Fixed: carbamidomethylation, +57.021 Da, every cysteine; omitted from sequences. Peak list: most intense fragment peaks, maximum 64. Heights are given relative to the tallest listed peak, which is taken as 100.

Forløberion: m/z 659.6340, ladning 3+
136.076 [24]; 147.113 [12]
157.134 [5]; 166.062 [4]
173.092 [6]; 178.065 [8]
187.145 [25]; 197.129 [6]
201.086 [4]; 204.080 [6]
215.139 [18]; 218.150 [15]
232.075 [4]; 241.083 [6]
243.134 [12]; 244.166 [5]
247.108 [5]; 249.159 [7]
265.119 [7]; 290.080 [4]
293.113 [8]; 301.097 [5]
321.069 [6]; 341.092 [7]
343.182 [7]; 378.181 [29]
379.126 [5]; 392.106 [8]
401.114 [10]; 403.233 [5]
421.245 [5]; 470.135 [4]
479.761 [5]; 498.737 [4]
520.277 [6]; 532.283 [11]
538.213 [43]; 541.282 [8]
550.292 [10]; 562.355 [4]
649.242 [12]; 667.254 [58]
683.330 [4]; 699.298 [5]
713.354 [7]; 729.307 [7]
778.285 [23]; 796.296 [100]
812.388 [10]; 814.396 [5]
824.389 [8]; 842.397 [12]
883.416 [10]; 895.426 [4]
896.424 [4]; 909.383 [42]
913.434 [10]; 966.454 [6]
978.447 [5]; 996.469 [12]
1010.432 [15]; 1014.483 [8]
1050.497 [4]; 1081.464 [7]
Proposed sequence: LAK(hex)EYEATLEECCAK, probability 90%
Monoisotopic mass: 1975.8755 Da | Error: +2.4 ppm | Matched intensity: 67%
What each peak is: y6 (796.30), y5 (667.25), y4 (538.21), y7 (909.38), y3 (378.18), TL-CO internal (187.15), imm(Y) (136.08), y6-H2O (778.29), TL internal (215.14), y8 (1010.43), y2 (218.15), y1 (147.11), LE internal (243.13), y5-H2O (649.24), CCA internal (392.11), EY internal (293.11), EY-CO internal (265.12), y9 (1081.46), CC internal (321.07), AT internal (173.09), CA-CO internal (204.08), TL-H2O internal (197.13), a2 (157.13), b6 (896.42), EC internal (290.08), CA internal (232.08), b8-H2O (1050.50), EA internal (201.09)

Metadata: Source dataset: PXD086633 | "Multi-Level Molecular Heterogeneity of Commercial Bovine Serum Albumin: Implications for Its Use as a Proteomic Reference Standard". This one is from Bos taurus. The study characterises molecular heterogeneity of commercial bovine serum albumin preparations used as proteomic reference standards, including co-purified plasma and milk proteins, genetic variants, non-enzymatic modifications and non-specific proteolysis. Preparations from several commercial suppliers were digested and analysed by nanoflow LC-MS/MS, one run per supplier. Sample details: material: commercial serum albumin preparation; commercial source: Sigma-Aldrich; extract: reduced, carbamidomethylated, trypsin digest. enzyme=trypsin. MS2 spectra: HCD, acquired on Q Exactive.